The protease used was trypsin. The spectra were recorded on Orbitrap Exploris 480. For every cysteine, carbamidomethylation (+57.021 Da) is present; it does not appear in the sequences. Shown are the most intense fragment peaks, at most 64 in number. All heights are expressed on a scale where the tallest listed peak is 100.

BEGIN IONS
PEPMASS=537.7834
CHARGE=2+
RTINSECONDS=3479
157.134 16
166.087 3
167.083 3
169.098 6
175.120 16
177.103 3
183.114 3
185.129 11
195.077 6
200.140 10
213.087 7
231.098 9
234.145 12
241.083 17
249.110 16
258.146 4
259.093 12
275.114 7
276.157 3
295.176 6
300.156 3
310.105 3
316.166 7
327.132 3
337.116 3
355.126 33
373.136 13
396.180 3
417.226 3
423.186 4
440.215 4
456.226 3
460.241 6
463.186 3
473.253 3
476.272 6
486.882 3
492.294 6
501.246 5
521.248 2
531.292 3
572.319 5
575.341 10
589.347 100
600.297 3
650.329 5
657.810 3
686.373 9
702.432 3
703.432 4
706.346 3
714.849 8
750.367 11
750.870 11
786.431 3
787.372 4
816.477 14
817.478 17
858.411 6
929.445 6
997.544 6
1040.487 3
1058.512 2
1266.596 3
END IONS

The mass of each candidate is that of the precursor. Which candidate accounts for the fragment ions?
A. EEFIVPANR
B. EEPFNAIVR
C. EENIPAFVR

It is C, EENIPAFVR. b and y ion matches: 4 for A, 4 for B and 8 for C.

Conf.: 99%
Fragment annotation: 169.098 internal PA | 175.120 y1 | 231.098 a2 | 241.083 b2-H2O | 259.093 b2 | 295.176 y5^2 | 316.166 internal PAF | 355.126 b3-H2O | 373.136 b3 | 492.294 y4 | 572.319 y5-NH3 | 589.347 y5 | 702.432 y6 | 816.477 y7